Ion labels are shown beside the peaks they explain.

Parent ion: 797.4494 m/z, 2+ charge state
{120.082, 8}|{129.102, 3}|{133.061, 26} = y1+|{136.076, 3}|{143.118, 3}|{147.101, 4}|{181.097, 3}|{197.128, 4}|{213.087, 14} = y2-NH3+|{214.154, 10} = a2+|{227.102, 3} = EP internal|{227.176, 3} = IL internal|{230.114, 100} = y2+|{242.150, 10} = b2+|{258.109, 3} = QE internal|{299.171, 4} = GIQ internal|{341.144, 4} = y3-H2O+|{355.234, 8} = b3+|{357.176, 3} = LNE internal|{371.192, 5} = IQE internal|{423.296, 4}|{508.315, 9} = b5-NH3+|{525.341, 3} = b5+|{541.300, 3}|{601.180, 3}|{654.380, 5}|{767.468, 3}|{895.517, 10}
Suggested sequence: QILLGIQELLNEPN - fairly high, 90%
Modifications: none; Molecular formula: C71H120N18O23; Mass error: +4.3 ppm; Explained intensity: 79%; Backbone bonds with an ion: 5 of 13; Taxon: Homo sapiens; Peptide ends: one end was not made by the enzyme; Order not fixed by the main ion series: Q1-I2, L4-G5, I6-E12

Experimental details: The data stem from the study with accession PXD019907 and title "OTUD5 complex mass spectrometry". Material from Homo sapiens was analysed. Experimental condition: strain: Hep3B; material: nuclear extract; genotype: stable Flag-OTUD5 overexpression; treatment: bait: Flag-OTUD5; medium: DMEM with 10% FBS; extract: anti-Flag M2 immunoprecipitation. Peptides were generated by digestion with trypsin. The instrument in this experiment was Q Exactive HF; ions were fragmented by HCD.